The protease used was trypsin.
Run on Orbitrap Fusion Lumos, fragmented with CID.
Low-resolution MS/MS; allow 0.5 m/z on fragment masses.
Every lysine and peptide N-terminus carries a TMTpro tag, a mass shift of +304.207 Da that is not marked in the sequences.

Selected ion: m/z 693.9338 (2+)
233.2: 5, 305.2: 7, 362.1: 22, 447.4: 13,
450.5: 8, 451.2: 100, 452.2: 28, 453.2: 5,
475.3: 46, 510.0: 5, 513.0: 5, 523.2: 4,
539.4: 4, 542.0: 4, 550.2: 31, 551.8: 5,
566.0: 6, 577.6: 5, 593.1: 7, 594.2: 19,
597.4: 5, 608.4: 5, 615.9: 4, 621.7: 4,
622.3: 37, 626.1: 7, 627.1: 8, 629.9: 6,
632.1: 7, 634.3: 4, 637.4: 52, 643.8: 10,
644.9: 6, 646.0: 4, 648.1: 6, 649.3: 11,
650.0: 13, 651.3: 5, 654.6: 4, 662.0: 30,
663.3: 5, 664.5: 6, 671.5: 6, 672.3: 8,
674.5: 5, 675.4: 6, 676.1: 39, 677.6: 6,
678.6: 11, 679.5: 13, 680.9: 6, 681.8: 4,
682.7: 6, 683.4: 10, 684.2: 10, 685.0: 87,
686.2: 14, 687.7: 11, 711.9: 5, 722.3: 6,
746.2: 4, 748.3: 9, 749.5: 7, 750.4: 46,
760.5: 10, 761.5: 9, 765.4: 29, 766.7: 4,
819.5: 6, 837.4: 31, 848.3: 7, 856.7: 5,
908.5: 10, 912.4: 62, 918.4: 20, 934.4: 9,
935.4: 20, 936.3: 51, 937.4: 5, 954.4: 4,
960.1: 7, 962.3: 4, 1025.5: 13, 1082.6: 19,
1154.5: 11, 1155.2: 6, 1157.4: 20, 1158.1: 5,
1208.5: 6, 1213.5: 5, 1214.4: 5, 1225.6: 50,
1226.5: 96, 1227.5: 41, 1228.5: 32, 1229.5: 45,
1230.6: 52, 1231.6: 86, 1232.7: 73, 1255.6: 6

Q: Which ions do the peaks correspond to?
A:
451.2,y1
550.2,y2
637.4,y3
765.4,y4
912.4,y5
1025.5,y6
362.1,b1
475.3,b2
622.3,b3
750.4,b4
837.4,b5
936.3,b6
748.3,y4-NH3
918.4,b6-H2O
594.2,a3
908.5,a6
685.0,p-H2O++
452.2,y1 iso1
937.4,b6 iso1

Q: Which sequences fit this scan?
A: GIFQSVK [confident, 99%]

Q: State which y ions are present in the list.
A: y1, y2, y3, y4, y5 and y6.

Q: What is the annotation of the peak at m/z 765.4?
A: That's y4 at m/z 765.4, in other words the last 4 residues (QSVK), charge 1+.

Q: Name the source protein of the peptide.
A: Cytochrome c oxidase subunit 6C (COX6C, P09669), residues 69 to 75.